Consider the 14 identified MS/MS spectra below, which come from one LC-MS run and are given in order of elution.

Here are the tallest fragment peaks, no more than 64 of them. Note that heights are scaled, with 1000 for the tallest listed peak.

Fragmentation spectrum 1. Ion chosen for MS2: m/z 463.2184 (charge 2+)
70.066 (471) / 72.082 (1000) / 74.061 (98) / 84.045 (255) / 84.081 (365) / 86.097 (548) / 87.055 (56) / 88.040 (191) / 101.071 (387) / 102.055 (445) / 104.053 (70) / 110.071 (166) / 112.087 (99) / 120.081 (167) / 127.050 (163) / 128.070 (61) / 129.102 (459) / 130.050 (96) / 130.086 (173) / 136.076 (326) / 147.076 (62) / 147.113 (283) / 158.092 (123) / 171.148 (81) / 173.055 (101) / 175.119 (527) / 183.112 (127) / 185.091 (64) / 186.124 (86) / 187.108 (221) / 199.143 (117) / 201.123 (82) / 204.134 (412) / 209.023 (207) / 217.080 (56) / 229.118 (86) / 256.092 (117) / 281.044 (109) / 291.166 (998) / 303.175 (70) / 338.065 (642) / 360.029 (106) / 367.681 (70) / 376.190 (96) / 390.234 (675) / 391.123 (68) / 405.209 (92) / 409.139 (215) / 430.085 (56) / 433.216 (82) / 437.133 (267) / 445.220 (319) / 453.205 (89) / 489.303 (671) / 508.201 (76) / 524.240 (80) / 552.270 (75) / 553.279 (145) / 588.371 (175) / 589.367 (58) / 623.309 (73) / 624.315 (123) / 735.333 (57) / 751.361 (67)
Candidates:
1. GC(triox)EVVVSGK, 0.90
Error: -0.0 ppm | Intensity explained: 58%
Marked peaks: 72.082 [imm(V)], 291.166 [y3], 390.234 [y4], 489.303 [y5], 338.065 [b3], 129.102 [y1-H2O], 102.055 [imm(E)], 204.134 [y2], 84.081 [imm(K-NH3)], 147.113 [y1], 437.133 [b4], 84.045 [imm(E-H2O)], 187.108 [y2-NH3], 409.139 [a4], 209.023 [b2], 588.371 [y6], 130.086 [y1-NH3], 199.143 [internal-VV], 281.044 [internal-C(triox)E], 186.124 [y2-H2O], 229.118 [internal-EV], 201.123 [internal-EV-CO], 171.148 [internal-VV-CO]

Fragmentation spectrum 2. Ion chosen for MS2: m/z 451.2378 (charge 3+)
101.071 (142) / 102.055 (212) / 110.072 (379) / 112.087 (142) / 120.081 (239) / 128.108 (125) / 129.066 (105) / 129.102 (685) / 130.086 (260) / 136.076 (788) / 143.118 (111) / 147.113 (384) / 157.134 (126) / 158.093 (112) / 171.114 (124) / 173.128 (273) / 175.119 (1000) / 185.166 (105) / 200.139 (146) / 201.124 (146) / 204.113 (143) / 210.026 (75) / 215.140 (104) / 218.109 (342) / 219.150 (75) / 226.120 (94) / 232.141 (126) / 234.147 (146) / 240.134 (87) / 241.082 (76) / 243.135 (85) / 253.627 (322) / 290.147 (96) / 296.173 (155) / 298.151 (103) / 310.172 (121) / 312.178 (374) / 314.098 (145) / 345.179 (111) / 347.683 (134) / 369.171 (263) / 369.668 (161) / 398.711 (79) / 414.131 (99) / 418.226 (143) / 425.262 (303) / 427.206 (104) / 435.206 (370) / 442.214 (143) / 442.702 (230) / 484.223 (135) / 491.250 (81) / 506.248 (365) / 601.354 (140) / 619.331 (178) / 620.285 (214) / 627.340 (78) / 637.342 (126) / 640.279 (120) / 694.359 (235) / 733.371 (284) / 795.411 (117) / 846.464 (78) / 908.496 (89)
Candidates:
1. (+26)-RDHALLEEQSK, 0.85
Error: +1.8 ppm | Intensity explained: 39%
Marked peaks: 129.102 [y1-H2O], 147.113 [y1], 110.072 [imm(H)], 435.206 [b3], 506.248 [b4], 218.109 [b3 2+], 253.627 [b4 2+], 733.371 [y6], 130.086 [y1-NH3], 620.285 [y5], 102.055 [imm(E)], 619.331 [b5], 234.147 [y2], 101.071 [imm(Q)], 112.087 [imm(R-NH3)], 310.172 [b5 2+], 345.179 [y3-NH3], 298.151 [b2], 491.250 [y4], 846.464 [y7]

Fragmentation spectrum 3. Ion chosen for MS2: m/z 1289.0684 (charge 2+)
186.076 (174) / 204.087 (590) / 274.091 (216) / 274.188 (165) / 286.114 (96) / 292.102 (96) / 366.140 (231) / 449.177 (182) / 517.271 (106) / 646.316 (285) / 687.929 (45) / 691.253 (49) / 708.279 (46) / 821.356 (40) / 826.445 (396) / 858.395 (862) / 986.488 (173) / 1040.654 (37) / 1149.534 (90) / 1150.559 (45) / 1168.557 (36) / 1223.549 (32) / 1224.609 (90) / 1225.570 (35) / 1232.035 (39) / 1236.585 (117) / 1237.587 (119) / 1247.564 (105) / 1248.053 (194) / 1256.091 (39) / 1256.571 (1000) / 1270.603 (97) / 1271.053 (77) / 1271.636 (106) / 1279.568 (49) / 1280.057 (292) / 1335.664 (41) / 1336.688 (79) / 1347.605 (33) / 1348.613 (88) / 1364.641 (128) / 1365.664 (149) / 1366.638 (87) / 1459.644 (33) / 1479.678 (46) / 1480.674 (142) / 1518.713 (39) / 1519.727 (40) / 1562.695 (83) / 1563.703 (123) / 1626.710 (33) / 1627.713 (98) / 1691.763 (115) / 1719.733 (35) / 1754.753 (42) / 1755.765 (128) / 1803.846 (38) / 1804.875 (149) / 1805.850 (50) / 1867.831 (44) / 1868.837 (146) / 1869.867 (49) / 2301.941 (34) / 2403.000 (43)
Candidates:
1. NGNYC(cam)VLQM(ox)DQSYKPDENEVR selected as M+2, 0.90
2. NGNYC(cam)VLQ(deam)M(ox)DQSYKPDENEVR selected as M+1, 0.10
The extra dalton could be deamidation or an isotope peak.
Intensity explained: 38%
Marked peaks, assuming the first: 858.395 [y7], 646.316 [y5], 449.177 [b4], 986.488 [y8], 274.188 [y2], 1868.837 [y15 isotope], 1480.674 [y12 isotope], 1364.641 [y11], 1755.765 [y14 isotope], 1237.587 [y10 isotope], 1236.585 [y10], 517.271 [y4], 1627.713 [y13 isotope], 286.114 [b3], 1348.613 [y11-NH3 isotope], 691.253 [b6-NH3], 708.279 [b6], 1479.678 [y12], 1867.831 [y15], 1754.753 [y14], 821.356 [b7], 1803.846 [y15-CH4SO], 2301.941 [b19], 1347.605 [y11-NH3], 1626.710 [y13]

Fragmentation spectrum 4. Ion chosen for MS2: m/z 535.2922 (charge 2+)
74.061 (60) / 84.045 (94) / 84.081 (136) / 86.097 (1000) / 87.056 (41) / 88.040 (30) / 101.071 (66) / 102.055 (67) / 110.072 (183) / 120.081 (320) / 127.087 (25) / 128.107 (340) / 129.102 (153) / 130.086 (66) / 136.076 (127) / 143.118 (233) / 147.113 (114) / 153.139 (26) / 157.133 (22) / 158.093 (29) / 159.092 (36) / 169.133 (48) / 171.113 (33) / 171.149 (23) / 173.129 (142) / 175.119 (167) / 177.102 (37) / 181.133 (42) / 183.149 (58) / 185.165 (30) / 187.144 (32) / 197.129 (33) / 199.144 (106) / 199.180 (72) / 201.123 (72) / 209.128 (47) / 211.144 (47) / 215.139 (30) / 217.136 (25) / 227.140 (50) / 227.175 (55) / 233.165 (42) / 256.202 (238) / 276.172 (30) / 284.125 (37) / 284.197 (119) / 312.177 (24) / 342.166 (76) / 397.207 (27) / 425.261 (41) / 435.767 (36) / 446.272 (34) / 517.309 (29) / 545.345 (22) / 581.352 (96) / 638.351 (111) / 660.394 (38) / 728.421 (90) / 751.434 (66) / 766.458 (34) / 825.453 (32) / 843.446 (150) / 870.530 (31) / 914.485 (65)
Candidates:
1. (ac)-LADFGVLHR, 0.85
Error: -1.7 ppm | Intensity explained: 49%
Marked peaks: 86.097 [imm(L/I)], 128.107 [a1], 120.081 [imm(F)], 110.072 [imm(H)], 175.119 [y1], 843.446 [y7], 199.144 [a2], 581.352 [y5], 728.421 [y6], 342.166 [b3], 914.485 [y8], 227.140 [b2], 209.128 [b2-H2O], 425.261 [y3], 88.040 [imm(D)], 158.093 [y1-NH3], 312.177 [y2]

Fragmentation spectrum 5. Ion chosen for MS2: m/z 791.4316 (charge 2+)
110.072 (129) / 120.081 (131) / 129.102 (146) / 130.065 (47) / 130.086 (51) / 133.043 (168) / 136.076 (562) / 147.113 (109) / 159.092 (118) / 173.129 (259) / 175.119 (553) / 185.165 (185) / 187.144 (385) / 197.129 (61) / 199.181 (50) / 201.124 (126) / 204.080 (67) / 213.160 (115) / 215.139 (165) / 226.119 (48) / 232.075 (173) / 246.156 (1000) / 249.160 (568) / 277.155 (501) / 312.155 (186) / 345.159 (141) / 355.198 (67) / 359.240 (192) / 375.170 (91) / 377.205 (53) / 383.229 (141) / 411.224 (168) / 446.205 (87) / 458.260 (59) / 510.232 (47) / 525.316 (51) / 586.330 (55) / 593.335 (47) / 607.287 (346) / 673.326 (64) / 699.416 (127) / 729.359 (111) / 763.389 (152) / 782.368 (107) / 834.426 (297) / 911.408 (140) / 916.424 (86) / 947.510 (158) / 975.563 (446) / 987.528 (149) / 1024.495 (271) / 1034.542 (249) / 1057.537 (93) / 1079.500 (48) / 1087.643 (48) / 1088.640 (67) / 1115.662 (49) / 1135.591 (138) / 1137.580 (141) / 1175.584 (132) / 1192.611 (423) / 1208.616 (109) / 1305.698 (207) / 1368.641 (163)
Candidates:
1. YLLGTSLARPC(triox)IAR, 0.90
Error: +9.0 ppm | Intensity explained: 56%
Marked peaks: 246.156 [y2], 249.160 [a2], 136.076 [imm(Y)], 175.119 [y1], 277.155 [b2], 975.563 [b9], 1192.611 [y11], 607.287 [y5], 834.426 [y7], 173.129 [internal-SL-CO], 1034.542 [y9], 1305.698 [y12], 359.240 [y3], 947.510 [y8], 763.389 [y6], 1135.591 [y10], 1175.584 [y11-NH3], 201.124 [internal-SL], 510.232 [y4]

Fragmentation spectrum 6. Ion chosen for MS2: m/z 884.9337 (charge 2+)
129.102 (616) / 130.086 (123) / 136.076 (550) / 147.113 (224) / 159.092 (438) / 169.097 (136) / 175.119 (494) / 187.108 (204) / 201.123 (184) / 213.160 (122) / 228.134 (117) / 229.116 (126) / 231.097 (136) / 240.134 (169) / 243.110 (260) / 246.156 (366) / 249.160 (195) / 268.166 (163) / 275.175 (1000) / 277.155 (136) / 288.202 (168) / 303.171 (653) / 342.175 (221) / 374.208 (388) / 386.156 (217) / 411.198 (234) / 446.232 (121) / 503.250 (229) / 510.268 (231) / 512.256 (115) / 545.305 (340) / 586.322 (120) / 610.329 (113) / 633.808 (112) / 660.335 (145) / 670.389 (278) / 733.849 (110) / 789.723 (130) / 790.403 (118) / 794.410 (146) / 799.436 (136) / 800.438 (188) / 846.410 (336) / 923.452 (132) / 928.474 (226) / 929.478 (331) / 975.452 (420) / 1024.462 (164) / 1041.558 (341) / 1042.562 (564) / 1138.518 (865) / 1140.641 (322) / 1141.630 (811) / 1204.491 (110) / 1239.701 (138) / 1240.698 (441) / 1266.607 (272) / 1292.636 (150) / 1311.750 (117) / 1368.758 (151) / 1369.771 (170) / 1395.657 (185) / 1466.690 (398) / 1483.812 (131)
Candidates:
1. (+26)-YLAEKYEWDVAEAR, 0.85
Error: +3.4 ppm | Intensity explained: 45%
Marked peaks: 275.175 [a2], 1138.518 [y9], 303.171 [b2], 136.076 [imm(Y)], 175.119 [y1], 159.092 [imm(W)], 975.452 [y8], 1466.690 [y12], 374.208 [b3], 246.156 [y2], 545.305 [y5], 846.410 [y7], 1266.607 [y10], 503.250 [b4], 1395.657 [y11], 794.410 [b6], 660.335 [y6], 923.452 [b7], 446.232 [y4], 633.808 [y10 2+], 733.849 [y12 2+]

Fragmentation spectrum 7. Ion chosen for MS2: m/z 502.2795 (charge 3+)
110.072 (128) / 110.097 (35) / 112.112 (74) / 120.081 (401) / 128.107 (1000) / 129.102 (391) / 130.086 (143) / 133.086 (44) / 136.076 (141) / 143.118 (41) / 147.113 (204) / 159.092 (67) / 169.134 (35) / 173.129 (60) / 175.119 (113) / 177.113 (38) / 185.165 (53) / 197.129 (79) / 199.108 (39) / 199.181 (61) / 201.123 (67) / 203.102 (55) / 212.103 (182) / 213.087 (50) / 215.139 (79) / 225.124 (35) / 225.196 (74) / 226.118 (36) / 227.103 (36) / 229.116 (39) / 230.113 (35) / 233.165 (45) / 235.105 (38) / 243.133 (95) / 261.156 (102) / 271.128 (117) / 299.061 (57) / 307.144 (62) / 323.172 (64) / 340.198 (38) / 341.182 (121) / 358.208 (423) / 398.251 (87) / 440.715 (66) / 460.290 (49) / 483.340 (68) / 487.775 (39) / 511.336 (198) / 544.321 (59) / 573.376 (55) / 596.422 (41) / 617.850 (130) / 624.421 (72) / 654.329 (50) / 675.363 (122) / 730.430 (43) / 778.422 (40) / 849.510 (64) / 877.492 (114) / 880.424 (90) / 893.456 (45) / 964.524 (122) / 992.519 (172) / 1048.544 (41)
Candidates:
1. (ac)-LDFLRPYTVPNK, 0.85
Error: +5.4 ppm | Intensity explained: 59%
Marked peaks: 128.107 [a1], 358.208 [y3], 120.081 [imm(F)], 129.102 [y1-H2O], 147.113 [y1], 212.103 [internal-PN], 130.086 [y1-NH3], 136.076 [imm(Y)], 617.850 [y10 2+], 675.363 [y11 2+], 341.182 [y3-NH3], 271.128 [b2], 261.156 [y2], 243.133 [a2], 197.129 [internal-VP], 201.123 [internal-TV], 173.129 [internal-TV-CO], 544.321 [y9 2+], 1048.544 [b8], 487.775 [y8 2+], 340.198 [y3-H2O], 169.134 [internal-VP-CO]

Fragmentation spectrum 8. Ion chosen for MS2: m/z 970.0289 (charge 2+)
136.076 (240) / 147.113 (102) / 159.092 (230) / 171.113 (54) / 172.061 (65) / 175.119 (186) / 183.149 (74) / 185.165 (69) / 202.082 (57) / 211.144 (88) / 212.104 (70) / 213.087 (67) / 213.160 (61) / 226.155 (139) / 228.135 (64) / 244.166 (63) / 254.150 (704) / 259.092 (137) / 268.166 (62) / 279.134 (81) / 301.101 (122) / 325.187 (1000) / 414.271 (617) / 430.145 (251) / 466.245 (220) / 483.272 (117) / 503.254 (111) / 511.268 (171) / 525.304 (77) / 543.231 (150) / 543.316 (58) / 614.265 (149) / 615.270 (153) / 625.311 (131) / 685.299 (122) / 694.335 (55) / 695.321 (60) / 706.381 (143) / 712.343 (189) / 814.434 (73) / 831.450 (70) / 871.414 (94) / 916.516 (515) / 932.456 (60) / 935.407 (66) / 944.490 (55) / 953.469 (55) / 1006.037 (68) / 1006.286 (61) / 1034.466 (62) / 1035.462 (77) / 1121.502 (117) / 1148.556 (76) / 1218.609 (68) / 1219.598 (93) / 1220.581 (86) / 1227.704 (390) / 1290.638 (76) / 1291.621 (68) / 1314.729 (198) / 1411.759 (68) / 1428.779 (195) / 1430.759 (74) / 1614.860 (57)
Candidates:
1. (+26)-INAWNSPTLPIYEPGLK, 0.85
Error: +9.4 ppm | Intensity explained: 63%
Marked peaks: 325.187 [b3], 254.150 [b2], 414.271 [y4], 916.516 [y8], 1227.704 [y11], 136.076 [imm(Y)], 159.092 [imm(W)], 1314.729 [y12], 1428.779 [y13], 712.343 [b6], 511.268 [b4], 706.381 [y6], 226.155 [a2], 625.311 [b5], 483.272 [a4], 503.254 [internal-PIYE], 147.113 [y1], 211.144 [internal-LP], 525.304 [y5-H2O], 183.149 [internal-LP-CO], 1411.759 [y13-NH3], 268.166 [internal-PGL], 695.321 [b6-NH3], 543.316 [y5], 202.082 [internal-NS], 1614.860 [y14], 694.335 [b6-H2O], 171.113 [internal-GL]

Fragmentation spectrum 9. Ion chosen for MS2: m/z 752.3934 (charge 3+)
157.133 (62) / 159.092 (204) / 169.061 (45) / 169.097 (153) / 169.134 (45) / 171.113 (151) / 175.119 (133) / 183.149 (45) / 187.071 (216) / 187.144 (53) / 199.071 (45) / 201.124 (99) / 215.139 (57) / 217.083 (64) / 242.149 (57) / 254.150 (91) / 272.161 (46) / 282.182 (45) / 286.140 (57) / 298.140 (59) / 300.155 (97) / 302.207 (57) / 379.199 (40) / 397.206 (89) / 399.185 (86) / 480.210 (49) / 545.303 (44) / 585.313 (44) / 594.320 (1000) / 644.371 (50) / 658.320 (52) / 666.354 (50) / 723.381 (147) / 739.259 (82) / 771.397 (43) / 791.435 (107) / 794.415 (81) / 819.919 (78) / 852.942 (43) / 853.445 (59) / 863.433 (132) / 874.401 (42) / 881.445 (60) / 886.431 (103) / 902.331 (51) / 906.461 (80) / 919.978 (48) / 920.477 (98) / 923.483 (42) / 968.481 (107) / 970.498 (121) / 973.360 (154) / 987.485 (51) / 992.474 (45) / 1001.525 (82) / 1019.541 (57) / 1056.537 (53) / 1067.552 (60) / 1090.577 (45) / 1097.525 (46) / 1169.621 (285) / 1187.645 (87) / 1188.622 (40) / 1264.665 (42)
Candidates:
1. DTVTISGPQAPVFEFVEQLR, carrying a sodium ion in place of a proton (+21.982 Da) at an undetermined site, 0.90
Marked peaks: 175.119 [y1], 863.433 [y15 2+], 970.498 [b10], 791.435 [y6], 920.477 [y16 2+ isotope], 399.185 [b4-H2O], 819.919 [y14 2+], 217.083 [b2], 1067.552 [b11], 881.445 [b9-H2O], 298.140 [b3-H2O], 644.371 [y5], 919.978 [y16 2+], 199.071 [b2-H2O], 545.303 [y4], 771.397 [b8], 1188.622 [y9]

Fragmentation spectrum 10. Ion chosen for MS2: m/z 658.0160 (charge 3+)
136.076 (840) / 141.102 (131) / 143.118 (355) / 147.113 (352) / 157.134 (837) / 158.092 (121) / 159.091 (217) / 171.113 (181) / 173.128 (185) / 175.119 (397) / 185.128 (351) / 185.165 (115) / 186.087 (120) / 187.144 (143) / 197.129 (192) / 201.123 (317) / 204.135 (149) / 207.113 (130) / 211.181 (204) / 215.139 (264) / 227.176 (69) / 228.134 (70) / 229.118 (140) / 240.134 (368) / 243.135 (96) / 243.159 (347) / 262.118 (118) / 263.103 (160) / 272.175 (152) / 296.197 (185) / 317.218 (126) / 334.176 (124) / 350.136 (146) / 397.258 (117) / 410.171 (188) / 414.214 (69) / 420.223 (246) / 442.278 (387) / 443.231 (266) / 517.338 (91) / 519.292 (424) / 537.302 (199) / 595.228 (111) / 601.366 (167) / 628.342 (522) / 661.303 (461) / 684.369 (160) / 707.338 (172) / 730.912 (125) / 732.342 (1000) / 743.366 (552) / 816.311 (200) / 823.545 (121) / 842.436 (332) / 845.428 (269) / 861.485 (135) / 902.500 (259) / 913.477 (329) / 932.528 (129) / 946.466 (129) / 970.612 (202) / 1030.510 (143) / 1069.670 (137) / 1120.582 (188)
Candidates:
1. (+26)-VNPTVFFDIAVDGEPLGR, 0.90
Error: +8.1 ppm | Intensity explained: 29%
Marked peaks: 743.366 [y7], 628.342 [y6], 519.292 [b5-H2O], 175.119 [y1], 442.278 [y4], 240.134 [b2], 842.436 [y8], 913.477 [y9], 420.223 [b4-H2O], 537.302 [b5], 410.171 [internal-FFD], 707.338 [internal-PTVFFD], 684.369 [b6], 946.466 [b8], 158.092 [y1-NH3]

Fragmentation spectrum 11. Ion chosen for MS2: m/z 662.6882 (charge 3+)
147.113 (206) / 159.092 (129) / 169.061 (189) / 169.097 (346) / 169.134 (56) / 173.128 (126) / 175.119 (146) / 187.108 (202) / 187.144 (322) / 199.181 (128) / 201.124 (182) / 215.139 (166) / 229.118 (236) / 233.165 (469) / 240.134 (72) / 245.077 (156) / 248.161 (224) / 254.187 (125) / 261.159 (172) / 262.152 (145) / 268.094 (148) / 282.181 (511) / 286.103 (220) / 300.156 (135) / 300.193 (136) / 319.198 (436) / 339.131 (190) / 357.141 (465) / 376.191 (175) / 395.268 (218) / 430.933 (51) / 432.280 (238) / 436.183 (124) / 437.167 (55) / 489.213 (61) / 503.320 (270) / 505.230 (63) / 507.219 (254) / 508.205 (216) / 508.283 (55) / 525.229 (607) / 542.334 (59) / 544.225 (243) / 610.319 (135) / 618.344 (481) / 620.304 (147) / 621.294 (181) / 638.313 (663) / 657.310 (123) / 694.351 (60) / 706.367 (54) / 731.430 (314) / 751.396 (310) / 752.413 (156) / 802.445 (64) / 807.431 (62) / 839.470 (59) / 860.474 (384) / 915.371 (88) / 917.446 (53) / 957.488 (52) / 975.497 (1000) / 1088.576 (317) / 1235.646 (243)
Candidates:
1. (ac)-ENAPAIIFIDEIDAIATK, 0.85
Error: +3.5 ppm | Intensity explained: 77%
Marked peaks: 975.497 [y9], 638.313 [b6], 525.229 [b5], 282.181 [internal-PAI], 618.344 [y6], 233.165 [internal-IF-CO], 357.141 [b3], 319.198 [y3], 860.474 [y8], 169.097 [internal-AP], 1088.576 [y10], 731.430 [y7], 751.396 [b7], 503.320 [y5], 507.219 [b5-H2O], 1235.646 [y11], 432.280 [y4], 229.118 [internal-ID], 248.161 [y2], 286.103 [b2], 395.268 [internal-PAII], 508.205 [b5-NH3], 147.113 [y1], 339.131 [b3-H2O], 201.124 [internal-ID-CO], 621.294 [b6-NH3], 261.159 [internal-IF], 245.077 [internal-DE], 268.094 [b2-H2O], 620.304 [b6-H2O], 300.156 [internal-IDA], 610.319 [a6], 436.183 [b4-H2O], 240.134 [internal-APA], 505.230 [internal-FIDE], 542.334 [internal-PAIIF], 437.167 [b4-NH3], 957.488 [y9-H2O]

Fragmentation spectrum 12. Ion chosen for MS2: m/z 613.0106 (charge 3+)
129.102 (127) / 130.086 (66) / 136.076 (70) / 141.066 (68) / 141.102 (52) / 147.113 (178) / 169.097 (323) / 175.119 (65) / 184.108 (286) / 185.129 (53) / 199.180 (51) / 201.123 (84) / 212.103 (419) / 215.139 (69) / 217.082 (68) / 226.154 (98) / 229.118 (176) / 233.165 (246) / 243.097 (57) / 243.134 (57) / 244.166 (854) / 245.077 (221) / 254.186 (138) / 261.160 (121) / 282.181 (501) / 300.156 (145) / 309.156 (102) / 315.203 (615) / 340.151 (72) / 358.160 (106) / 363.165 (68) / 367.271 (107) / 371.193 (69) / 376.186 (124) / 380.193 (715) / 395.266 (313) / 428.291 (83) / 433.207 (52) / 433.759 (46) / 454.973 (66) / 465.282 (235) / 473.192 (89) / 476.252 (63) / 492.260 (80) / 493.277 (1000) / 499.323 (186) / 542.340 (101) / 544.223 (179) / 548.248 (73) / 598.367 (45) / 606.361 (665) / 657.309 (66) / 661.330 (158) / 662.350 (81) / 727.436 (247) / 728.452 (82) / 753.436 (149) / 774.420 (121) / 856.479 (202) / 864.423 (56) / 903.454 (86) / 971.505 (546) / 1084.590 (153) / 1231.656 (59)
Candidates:
1. (+26)-NAPAIIFIDELDAIAPK, 0.85
Error: +3.6 ppm | Intensity explained: 85%
Marked peaks: 493.277 [b5], 244.166 [y2], 380.193 [b4], 606.361 [b6], 315.203 [y3], 971.505 [y9], 282.181 [internal-PAI], 212.103 [b2], 169.097 [internal-AP], 395.266 [internal-PAII], 184.108 [a2], 727.436 [y7], 233.165 [internal-IF-CO], 465.282 [a5], 245.077 [internal-DE], 856.479 [y8], 499.323 [y5], 147.113 [y1], 229.118 [internal-ID], 1084.590 [y10], 753.436 [b7], 300.156 [internal-LDA], 129.102 [y1-H2O], 376.186 [internal-FID], 261.160 [internal-IF], 358.160 [internal-IDE], 309.156 [b3], 226.154 [y2-H2O], 473.192 [internal-DELD], 201.123 [internal-ID-CO], 428.291 [y4], 340.151 [internal-IDE-H2O], 371.193 [internal-DAIA], 215.139 [internal-EL-CO], 363.165 [b4-NH3], 141.066 [b1], 217.082 [internal-DE-CO], 130.086 [y1-NH3], 476.252 [b5-NH3], 1231.656 [y11], 243.134 [internal-EL], 185.129 [internal-AI], 141.102 [internal-AP-CO]

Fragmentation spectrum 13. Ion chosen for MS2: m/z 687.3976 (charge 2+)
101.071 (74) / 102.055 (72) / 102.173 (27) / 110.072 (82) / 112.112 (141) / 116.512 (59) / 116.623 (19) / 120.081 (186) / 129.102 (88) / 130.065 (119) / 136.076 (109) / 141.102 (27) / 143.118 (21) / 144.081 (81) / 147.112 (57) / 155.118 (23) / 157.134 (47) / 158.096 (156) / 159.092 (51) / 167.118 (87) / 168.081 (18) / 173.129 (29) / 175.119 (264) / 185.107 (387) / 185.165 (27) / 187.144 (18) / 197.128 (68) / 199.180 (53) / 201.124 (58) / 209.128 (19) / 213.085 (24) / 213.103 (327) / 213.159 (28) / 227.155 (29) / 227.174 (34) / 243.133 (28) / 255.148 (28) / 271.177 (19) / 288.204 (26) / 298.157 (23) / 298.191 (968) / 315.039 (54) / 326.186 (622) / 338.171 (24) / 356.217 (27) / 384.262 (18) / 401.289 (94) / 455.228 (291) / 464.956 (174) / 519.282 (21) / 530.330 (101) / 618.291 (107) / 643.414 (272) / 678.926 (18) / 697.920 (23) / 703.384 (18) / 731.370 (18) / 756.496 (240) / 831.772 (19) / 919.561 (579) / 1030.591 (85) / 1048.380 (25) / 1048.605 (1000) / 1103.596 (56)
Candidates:
1. (+26)-LWEYLLELLR, 0.85
Error: +3.8 ppm | Intensity explained: 67%
Marked peaks: 1048.605 [y8], 298.191 [a2], 326.186 [b2], 919.561 [y7], 455.228 [b3], 643.414 [y5], 175.119 [y1], 756.496 [y6], 112.112 [a1], 136.076 [imm(Y)], 618.291 [b4], 530.330 [y4], 401.289 [y3], 1030.591 [y8-H2O], 102.055 [imm(E)], 199.180 [internal-LL-CO], 159.092 [imm(W)], 227.174 [internal-LL], 243.133 [internal-LE], 356.217 [internal-LLE], 288.204 [y2], 519.282 [internal-EYLL], 271.177 [y2-NH3], 731.370 [b5], 703.384 [a5], 384.262 [y3-NH3]

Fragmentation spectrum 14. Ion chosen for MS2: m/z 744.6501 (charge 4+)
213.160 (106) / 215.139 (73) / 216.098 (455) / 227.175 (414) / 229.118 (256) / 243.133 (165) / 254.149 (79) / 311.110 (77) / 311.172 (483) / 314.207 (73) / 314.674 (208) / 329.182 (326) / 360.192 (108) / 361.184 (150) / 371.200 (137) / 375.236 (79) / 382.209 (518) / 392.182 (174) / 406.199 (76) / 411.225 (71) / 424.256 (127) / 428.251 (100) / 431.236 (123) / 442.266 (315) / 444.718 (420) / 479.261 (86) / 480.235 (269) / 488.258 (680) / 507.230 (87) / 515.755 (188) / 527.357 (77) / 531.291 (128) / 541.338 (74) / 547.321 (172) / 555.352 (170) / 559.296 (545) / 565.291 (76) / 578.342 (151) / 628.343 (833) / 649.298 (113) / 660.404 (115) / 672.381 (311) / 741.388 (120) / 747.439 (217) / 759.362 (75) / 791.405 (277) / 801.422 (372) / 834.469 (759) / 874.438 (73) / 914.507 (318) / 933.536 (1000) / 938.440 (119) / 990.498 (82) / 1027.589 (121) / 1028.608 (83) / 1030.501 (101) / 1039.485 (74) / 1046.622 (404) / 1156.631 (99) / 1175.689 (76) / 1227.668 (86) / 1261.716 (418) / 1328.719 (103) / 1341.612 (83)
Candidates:
1. (+26)-VGAGAPVYM(ox)AAVLEYLTAEILELAGNAAR, 0.90
Error: +8.0 ppm | Intensity explained: 32%
Marked peaks: 488.258 [y5], 559.296 [y6], 382.209 [b5], 311.172 [b4], 801.422 [y8], 914.507 [y9], 672.381 [y7], 431.236 [y4], 1027.589 [y10], 741.388 [b8], 649.298 [internal-PVYM(ox)AA], 360.192 [internal-PVY], 1328.719 [y13], 1030.501 [b11], 1156.631 [y11], 507.230 [internal-PVYM(ox)], 1227.668 [y12], 479.261 [b6], 254.149 [b3], 406.199 [internal-LEY]

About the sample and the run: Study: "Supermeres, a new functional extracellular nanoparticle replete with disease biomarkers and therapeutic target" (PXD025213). This sample is of Homo sapiens origin. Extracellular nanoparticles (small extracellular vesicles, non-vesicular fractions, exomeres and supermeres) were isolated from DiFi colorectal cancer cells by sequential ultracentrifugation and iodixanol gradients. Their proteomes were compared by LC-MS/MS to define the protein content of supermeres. Proteolysis: trypsin. Data were collected with HCD fragmentation on Q Exactive Plus.